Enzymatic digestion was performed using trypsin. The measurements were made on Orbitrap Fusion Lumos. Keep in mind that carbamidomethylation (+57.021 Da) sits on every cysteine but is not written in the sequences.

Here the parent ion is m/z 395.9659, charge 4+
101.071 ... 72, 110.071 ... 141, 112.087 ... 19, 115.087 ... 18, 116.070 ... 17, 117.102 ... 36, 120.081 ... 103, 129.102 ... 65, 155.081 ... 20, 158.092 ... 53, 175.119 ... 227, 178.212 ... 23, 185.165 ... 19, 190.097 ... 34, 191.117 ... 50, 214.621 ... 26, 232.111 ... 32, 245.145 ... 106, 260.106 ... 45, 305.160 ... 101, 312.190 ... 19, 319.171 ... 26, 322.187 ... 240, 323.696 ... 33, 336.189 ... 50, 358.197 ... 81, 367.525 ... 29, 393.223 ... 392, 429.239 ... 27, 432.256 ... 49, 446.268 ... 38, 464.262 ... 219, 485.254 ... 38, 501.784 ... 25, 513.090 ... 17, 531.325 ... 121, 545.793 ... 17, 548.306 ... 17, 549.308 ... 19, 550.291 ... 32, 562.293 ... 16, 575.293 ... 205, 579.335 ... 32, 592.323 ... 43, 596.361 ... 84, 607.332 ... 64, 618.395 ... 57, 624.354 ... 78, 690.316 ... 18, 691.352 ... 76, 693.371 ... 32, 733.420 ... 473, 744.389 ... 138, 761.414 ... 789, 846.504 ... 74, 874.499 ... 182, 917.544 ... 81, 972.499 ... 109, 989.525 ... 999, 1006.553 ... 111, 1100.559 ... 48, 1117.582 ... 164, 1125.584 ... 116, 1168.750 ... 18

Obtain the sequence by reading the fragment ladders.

The neutral mass of the precursor (m/z 395.9659, 4+) is 1579.834 Da.

y ions: C-terminus first, starting mass water plus a proton (19.018):
y1 175.119: +156.101 = R
y2 322.187: +147.068 = F
y3 393.223: +71.036 = A
y4 464.262: +71.039 = A
y5 592.323: +128.061 = Q
End of the y ladder to MH+: 988.52 = a gap (residues unknown)

The b ions, taken from the N-terminus, build up from a proton (1.007):
b(n) 624.354: +623.347 = a gap (residues unknown)
b(n) 761.414: +137.060 = H
b(n) 874.499: +113.085 = L/I
b(n) 989.525: +115.026 = D
b(n) 1117.582: +128.057 = Q

Reading, N- to C-terminus: <gap 623.347>HLDQAAFR (unresolved stretches are given as masses). Leu and Ile weigh the same, so both are written L.

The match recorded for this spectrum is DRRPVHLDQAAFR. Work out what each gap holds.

623.347 Da is DRRPV, whose residues add up to 623.350.
The whole peptide comes to 1579.833 Da, against 1579.834 measured.

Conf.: 0.99
Identified fragments: 989.53: b8, 761.41: b6, 733.42: a6, 393.22: y3, 322.19: y2, 175.12: y1, 464.26: y4, 575.29: y5-NH3, 874.50: b7, 1117.58: b9, 110.07: H immonium, 744.39: b6-NH3, 972.50: b8-NH3, 120.08: F immonium, 305.16: y2-NH3, 596.36: a5, 624.35: b5, 846.50: a7, 101.07: Q immonium, 607.33: b5-NH3, 158.09: y1-NH3, 1100.56: b9-NH3, 592.32: y5, 550.29: b9-H2O++, 429.24: b7-NH3++, 214.62: b3++, 112.09: R-NH3 immonium, 690.32: y6-NH3, 562.29: PVHLD internal